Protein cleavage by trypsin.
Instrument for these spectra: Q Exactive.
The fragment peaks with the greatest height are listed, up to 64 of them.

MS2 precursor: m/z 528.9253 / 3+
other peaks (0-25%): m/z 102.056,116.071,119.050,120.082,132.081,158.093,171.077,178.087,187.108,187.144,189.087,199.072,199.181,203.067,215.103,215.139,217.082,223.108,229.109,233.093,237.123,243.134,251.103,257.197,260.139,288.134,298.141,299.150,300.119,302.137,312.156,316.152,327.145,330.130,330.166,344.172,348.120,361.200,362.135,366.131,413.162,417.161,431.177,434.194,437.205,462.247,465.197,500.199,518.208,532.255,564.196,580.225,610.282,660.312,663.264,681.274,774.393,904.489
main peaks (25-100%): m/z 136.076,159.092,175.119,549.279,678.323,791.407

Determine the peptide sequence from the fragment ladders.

Precursor neutral mass is 1583.754 Da (m/z 528.9253, charge state 3+).

y ions: C-terminus first, starting mass water plus a proton (19.018):
y1 175.119: +156.101 = R
y2 361.200: +186.081 = W
y3 462.247: +101.047 = T
y4 549.279: +87.032 = S
y5 678.323: +129.044 = E
y6 791.407: +113.084 = L/I
y7 904.489: +113.082 = L/I
Spacing between the final y ion and MH+: 680.27 = a stretch of undetermined residues

b series, read from the N-terminus, starting from a proton (1.007):
b2 251.103: +250.096 = a gap (could be S + Y, in either order)
b3 366.131: +115.028 = D
b4 465.197: +99.066 = V
b5 580.225: +115.028 = D
b6 681.274: +101.049 = T

Result: (250.096 Da)DVDTLLESTWR, incomplete where a mass is shown. L = Leu or Ile.

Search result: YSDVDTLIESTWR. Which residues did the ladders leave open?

YS accounts for the 250.096 gap (calc. 250.095).
Total: 1583.747 Da calculated, 1583.754 Da from the precursor.

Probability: 0.99
Fragment matches: imm(E) at 102.056, imm(Y) at 136.076, y1-NH3 at 158.093, imm(W) at 159.092, internal-ST-H2O at 171.077, y1 at 175.119, internal-DV-CO at 187.108, internal-TL-CO at 187.144, internal-ST at 189.087, internal-DT-H2O at 199.072, internal-SD at 203.067, internal-DV at 215.103, internal-TL at 215.139, internal-DT at 217.082, a2 at 223.108, b2-H2O at 233.093, internal-IE at 243.134, b2 at 251.103, internal-TW-CO at 260.139, internal-TW at 288.134, internal-VDT-H2O at 298.141, internal-SDV at 302.137, internal-DTL-H2O at 312.156, internal-VDT at 316.152, internal-DVD at 330.130, internal-DTL at 330.166, y2-NH3 at 344.172, b3-H2O at 348.120, y2 at 361.200, b3 at 366.131, internal-SDVD at 417.161, internal-DVDT at 431.177, a4 at 437.205, y3 at 462.247, b4 at 465.197, y4-NH3 at 532.255, y4 at 549.279, b5 at 580.225, y5-H2O at 660.312, b6-H2O at 663.264, y5 at 678.323, b6 at 681.274, y6 at 791.407, y7 at 904.489